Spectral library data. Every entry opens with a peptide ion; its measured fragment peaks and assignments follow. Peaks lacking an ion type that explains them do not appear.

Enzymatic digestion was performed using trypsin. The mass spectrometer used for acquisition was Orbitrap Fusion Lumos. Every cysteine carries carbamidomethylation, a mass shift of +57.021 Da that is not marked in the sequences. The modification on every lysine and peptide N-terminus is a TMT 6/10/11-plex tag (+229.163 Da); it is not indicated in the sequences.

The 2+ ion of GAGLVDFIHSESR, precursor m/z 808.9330
Mz = 110.0710 abundance = 233 label = immonium H
Mz = 120.0809 abundance = 103 label = immonium F
Mz = 175.1185 abundance = 144 label = y1+
Mz = 207.0874 abundance = 44 label = int(HS-H2O)
Mz = 225.0977 abundance = 127 label = int(HS)
Mz = 230.1697 abundance = 371 label = cleaved tag
Mz = 245.1238 abundance = 70 label = y2-NH3+
Mz = 251.1500 abundance = 31 label = int(IH)
Mz = 259.1963 abundance = 37 label = a1+
Mz = 262.1504 abundance = 310 label = y2+
Mz = 287.1911 abundance = 173 label = b1+
Mz = 330.2334 abundance = 115 label = a2+
Mz = 358.2282 abundance = 107 label = b2+
Mz = 391.1924 abundance = 51 label = y3+
Mz = 398.2182 abundance = 101 label = int(FIH)
Mz = 415.2493 abundance = 168 label = b3+
Mz = 461.1993 abundance = 33 label = y4-NH3+
Mz = 478.2253 abundance = 105 label = y4+
Mz = 500.3386 abundance = 164 label = a4+
Mz = 528.3339 abundance = 338 label = b4+
Mz = 570.3241 abundance = 105 label = b9++
Mz = 598.2579 abundance = 143 label = y5-NH3+
Mz = 599.4080 abundance = 36 label = a5+
Mz = 613.8383 abundance = 51 label = b10++
Mz = 615.2838 abundance = 142 label = y5+
Mz = 627.4026 abundance = 144 label = b5+
Mz = 669.3556 abundance = 60 label = b11-H2O++
Mz = 678.3610 abundance = 49 label = b11++
Mz = 712.8657 abundance = 30 label = b12-H2O++
Mz = 728.3676 abundance = 49 label = y6+
Mz = 742.4288 abundance = 999 label = b6+
Mz = 857.4294 abundance = 46 label = y7-H2O+
Mz = 861.5034 abundance = 88 label = a7+
Mz = 875.4359 abundance = 744 label = y7+
Mz = 889.4969 abundance = 531 label = b7+
Mz = 973.4361 abundance = 37 label = y8-NH3+
Mz = 974.5851 abundance = 84 label = a8+
Mz = 990.4631 abundance = 140 label = y8+
Mz = 1002.5806 abundance = 348 label = b8+
Mz = 1089.5312 abundance = 101 label = y9+
Mz = 1139.6407 abundance = 72 label = b9+
Mz = 1202.6146 abundance = 37 label = y10+
Mz = 1259.6315 abundance = 118 label = y11+
Mz = 1330.6730 abundance = 59 label = y12+
How sure: very high, 99%

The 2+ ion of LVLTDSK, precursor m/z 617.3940
Mz = 230.1698 abundance = 999 label = cleaved tag
Mz = 315.2589 abundance = 273 label = a1+
Mz = 343.2539 abundance = 561 label = b1+
Mz = 376.2754 abundance = 235 label = y1+
Mz = 414.3274 abundance = 73 label = a2+
Mz = 442.3220 abundance = 436 label = b2+
Mz = 463.3072 abundance = 669 label = y2+
Mz = 555.4061 abundance = 242 label = b3+
Mz = 578.3347 abundance = 103 label = y3+
Mz = 656.4534 abundance = 64 label = b4+
Mz = 679.3820 abundance = 277 label = y4+
Mz = 753.4658 abundance = 32 label = b5-H2O+
Mz = 771.4811 abundance = 287 label = b5+
Mz = 792.4656 abundance = 320 label = y5+
Mz = 858.5138 abundance = 41 label = b6+
Mz = 891.5348 abundance = 265 label = y6+
How sure: very high, 99%

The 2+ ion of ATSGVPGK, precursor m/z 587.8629
Mz = 228.0974 abundance = 12 label = int(TSG-H2O)
Mz = 230.1700 abundance = 477 label = cleaved tag
Mz = 246.1086 abundance = 13 label = int(TSG)
Mz = 273.2122 abundance = 122 label = a1+
Mz = 301.2071 abundance = 152 label = b1+
Mz = 358.2650 abundance = 11 label = y1-H2O+
Mz = 374.2599 abundance = 32 label = a2+
Mz = 376.2755 abundance = 142 label = y1+
Mz = 402.2546 abundance = 82 label = b2+
Mz = 433.2966 abundance = 61 label = y2+
Mz = 461.2912 abundance = 26 label = a3+
Mz = 471.2747 abundance = 14 label = b3-H2O+
Mz = 489.2866 abundance = 67 label = b3+
Mz = 512.3411 abundance = 20 label = y3-H2O+
Mz = 518.3126 abundance = 29 label = a4+
Mz = 528.2984 abundance = 29 label = b4-H2O+
Mz = 530.3494 abundance = 999 label = y3+
Mz = 546.3077 abundance = 420 label = b4+
Mz = 578.8574 abundance = 54 label = prec-H2O++
Mz = 617.3813 abundance = 315 label = a5+
Mz = 627.3651 abundance = 15 label = b5-H2O+
Mz = 629.4174 abundance = 36 label = y4+
Mz = 645.3763 abundance = 473 label = b5+
Mz = 686.4393 abundance = 51 label = y5+
Mz = 773.4708 abundance = 112 label = y6+
Mz = 799.4492 abundance = 18 label = b7+
Mz = 856.5091 abundance = 13 label = y7-H2O+
Mz = 874.5180 abundance = 109 label = y7+
How sure: very high, 99%

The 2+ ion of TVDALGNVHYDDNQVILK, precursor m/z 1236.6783
Mz = 110.0710 abundance = 132 label = immonium H
Mz = 230.1696 abundance = 495 label = cleaved tag
Mz = 237.1334 abundance = 36 label = int(VH)
Mz = 303.2220 abundance = 77 label = a1+
Mz = 331.2169 abundance = 205 label = b1+
Mz = 376.2751 abundance = 445 label = y1+
Mz = 402.2910 abundance = 68 label = a2+
Mz = 408.1988 abundance = 46 label = int(GNVH)
Mz = 416.1565 abundance = 43 label = int(HYD)
Mz = 430.2850 abundance = 121 label = b2+
Mz = 489.3591 abundance = 341 label = y2+
Mz = 527.3022 abundance = 42 label = b3-H2O+
Mz = 531.1830 abundance = 68 label = int(HYDD)
Mz = 545.3124 abundance = 999 label = b3+
Mz = 568.8160 abundance = 54 label = b9++
Mz = 602.4436 abundance = 246 label = y3+
Mz = 616.3495 abundance = 358 label = b4+
Mz = 650.3480 abundance = 59 label = b10++
Mz = 701.4399 abundance = 113 label = a5+
Mz = 701.5103 abundance = 67 label = y4+
Mz = 729.4329 abundance = 215 label = b5+
Mz = 786.4547 abundance = 214 label = b6+
Mz = 872.5029 abundance = 91 label = a7+
Mz = 882.4935 abundance = 34 label = b7-H2O+
Mz = 900.4977 abundance = 459 label = b7+
Mz = 943.6105 abundance = 85 label = y6+
Mz = 971.5696 abundance = 129 label = a8+
Mz = 999.5651 abundance = 286 label = b8+
Mz = 1058.6388 abundance = 67 label = y7+
Mz = 1136.6254 abundance = 52 label = b9+
Mz = 1173.6693 abundance = 89 label = y8+
Mz = 1336.7327 abundance = 80 label = y9+
Mz = 1414.7036 abundance = 45 label = b11+
Mz = 1473.7917 abundance = 53 label = y10+
Mz = 1572.8695 abundance = 47 label = y11+
Mz = 1643.7955 abundance = 67 label = b13+
Mz = 1771.8433 abundance = 112 label = b14+
How sure: very high, 99%

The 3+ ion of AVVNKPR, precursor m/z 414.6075
Mz = 112.0866 abundance = 43 label = immonium R-NH3
Mz = 158.0922 abundance = 73 label = y1-NH3+
Mz = 175.1190 abundance = 190 label = y1+
Mz = 230.1699 abundance = 999 label = cleaved tag
Mz = 254.1609 abundance = 23 label = y2-H2O+
Mz = 255.1448 abundance = 255 label = y2-NH3+
Mz = 272.1714 abundance = 241 label = y2+
Mz = 273.2122 abundance = 113 label = a1+
Mz = 301.2071 abundance = 358 label = b1+
Mz = 372.2395 abundance = 23 label = y4++
Mz = 372.2804 abundance = 115 label = a2+
Mz = 400.2754 abundance = 567 label = b2+
Mz = 455.3176 abundance = 31 label = int(KP)
Mz = 471.3073 abundance = 157 label = y6++
Mz = 471.3489 abundance = 33 label = a3+
Mz = 499.3438 abundance = 259 label = b3+
Mz = 571.3759 abundance = 54 label = int(VNK)
Mz = 585.3913 abundance = 25 label = a4+
Mz = 612.4025 abundance = 39 label = y3-NH3+
Mz = 613.3865 abundance = 161 label = b4+
Mz = 670.4443 abundance = 30 label = int(VVNK)
Mz = 726.4451 abundance = 108 label = y4-NH3+
Mz = 743.4715 abundance = 91 label = y4+
Mz = 825.5130 abundance = 48 label = y5-NH3+
Mz = 842.5397 abundance = 174 label = y5+
Mz = 941.6069 abundance = 53 label = y6+
Mz = 942.6490 abundance = 362 label = a5+
Mz = 953.6182 abundance = 22 label = b5-NH3+
Mz = 970.6441 abundance = 256 label = b5+
How sure: very high, 99%